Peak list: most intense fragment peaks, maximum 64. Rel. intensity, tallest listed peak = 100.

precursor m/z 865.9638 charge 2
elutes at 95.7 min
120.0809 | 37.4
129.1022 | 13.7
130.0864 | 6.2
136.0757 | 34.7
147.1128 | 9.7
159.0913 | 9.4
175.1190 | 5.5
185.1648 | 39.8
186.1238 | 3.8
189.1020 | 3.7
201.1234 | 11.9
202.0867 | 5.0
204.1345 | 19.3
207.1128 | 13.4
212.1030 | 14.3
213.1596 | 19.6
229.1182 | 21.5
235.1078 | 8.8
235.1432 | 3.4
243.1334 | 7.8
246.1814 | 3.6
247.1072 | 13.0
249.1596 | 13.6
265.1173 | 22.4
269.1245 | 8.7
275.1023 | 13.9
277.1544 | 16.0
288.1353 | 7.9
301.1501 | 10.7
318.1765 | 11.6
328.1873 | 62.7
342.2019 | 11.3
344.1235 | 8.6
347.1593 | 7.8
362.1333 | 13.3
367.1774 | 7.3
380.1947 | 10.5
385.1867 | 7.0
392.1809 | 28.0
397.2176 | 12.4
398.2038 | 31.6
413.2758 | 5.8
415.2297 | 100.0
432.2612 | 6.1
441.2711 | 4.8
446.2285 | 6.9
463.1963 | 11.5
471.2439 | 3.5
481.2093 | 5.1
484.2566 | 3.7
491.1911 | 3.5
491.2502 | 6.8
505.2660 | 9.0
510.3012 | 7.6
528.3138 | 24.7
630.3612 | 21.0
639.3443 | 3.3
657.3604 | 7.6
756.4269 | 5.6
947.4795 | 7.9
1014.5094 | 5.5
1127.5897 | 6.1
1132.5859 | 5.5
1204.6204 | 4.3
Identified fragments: {"y1-H2O": 129.1022, "y1-NH3": 130.0864, "imm(Y)": 136.0757, "y1": 147.1128, "a2": 185.1648, "y2-H2O": 186.1238, "internal ID-CO": 201.1234, "y2": 204.1345, "internal PN": 212.1030, "b2": 213.1596, "internal ID": 229.1182, "internal LE": 243.1334, "internal LY-CO": 249.1596, "internal PNG": 269.1245, "internal LY": 277.1544, "y3-NH3": 301.1501, "y3": 318.1765, "b3": 328.1873, "internal IDL": 342.2019, "internal DLY": 392.1809, "y4-H2O": 397.2176, "y4-NH3": 398.2038, "a4": 413.2758, "y4": 415.2297, "b4": 441.2711, "internal LEEV": 471.2439, "internal IDLY": 505.2660, "y5": 528.3138, "y6-H2O": 639.3443, "y6": 657.3604, "y7": 756.4269, "y9": 1014.5094, "y10": 1127.5897}
Top candidate: VIDLYLEEVELPNGK (confident, 99%)
PTMs: none | Chemical formula: C79H127N17O26 | Calculated monoisotopic mass: 1729.9138 Da | Mass error: -0.4 ppm | Intensity explained: 67% | Backbone bonds with an ion: 12 of 14 | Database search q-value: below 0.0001 | Source protein: ADP-ribose pyrophosphatase (nudF, A0A0B6AWA7) | Location: 19-33 | Taxon: Priestia megaterium

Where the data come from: Source species: Priestia megaterium NBRC 15308 = ATCC 14581. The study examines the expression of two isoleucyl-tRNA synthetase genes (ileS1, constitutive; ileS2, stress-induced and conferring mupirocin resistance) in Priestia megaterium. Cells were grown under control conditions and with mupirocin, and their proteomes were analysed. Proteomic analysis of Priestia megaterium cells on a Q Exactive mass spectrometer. The sample: strain: NBRC 15308 (ATCC 14581). Peptides were produced with trypsin as the protease. Data were collected on Q Exactive.